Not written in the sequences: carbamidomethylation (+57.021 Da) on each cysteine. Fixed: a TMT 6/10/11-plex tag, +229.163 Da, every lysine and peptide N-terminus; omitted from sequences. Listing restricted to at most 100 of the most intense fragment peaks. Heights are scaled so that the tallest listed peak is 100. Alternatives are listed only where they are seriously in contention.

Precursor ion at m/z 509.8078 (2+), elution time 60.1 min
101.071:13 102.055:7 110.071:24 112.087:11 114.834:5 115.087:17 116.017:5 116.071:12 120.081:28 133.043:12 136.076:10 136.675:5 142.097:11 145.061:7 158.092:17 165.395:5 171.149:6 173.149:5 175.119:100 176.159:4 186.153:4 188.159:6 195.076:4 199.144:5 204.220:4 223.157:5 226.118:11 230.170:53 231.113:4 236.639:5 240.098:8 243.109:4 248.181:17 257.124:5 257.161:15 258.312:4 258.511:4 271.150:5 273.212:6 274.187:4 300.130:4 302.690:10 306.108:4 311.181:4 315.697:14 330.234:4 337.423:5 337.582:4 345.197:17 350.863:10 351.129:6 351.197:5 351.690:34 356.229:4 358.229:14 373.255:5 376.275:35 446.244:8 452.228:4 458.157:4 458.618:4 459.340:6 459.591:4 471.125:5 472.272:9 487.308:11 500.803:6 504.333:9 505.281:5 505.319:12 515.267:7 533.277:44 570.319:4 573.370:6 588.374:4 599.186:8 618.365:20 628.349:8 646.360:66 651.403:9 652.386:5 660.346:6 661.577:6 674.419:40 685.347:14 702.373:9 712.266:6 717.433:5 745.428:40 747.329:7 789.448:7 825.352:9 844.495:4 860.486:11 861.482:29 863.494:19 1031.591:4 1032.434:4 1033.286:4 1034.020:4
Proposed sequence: DTVTVVR (confidence 35%); alternatively TDVTVVR (confidence 25%); alternatively none of these (confidence 40%)
Peak identities for the leading candidate: Imm-R-NH3 112.087, y1-NH3 158.092, y1 175.119, intact tag 230.170, y2-NH3 257.161, y2 274.187, b1 345.197, y3-NH3 356.229, y3 373.255, b2 446.244, prec-H2O^2+ 500.803, y5 573.370, a4 618.365, b4-H2O 628.349, b4 646.360, y6 674.419, a5 717.433, b5 745.428, b6 844.495

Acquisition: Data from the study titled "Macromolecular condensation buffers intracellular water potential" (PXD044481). The biological source of the sample is Mus musculus. Conditions of this sample: material: primary lung fibroblasts; tmt channels: control, hypoosmotic, hyperosmotic, low temperature, high temperature (duplicates) mixed in one run. Digested with trypsin. Fragmentation was carried out by HCD, with Q Exactive as the instrument.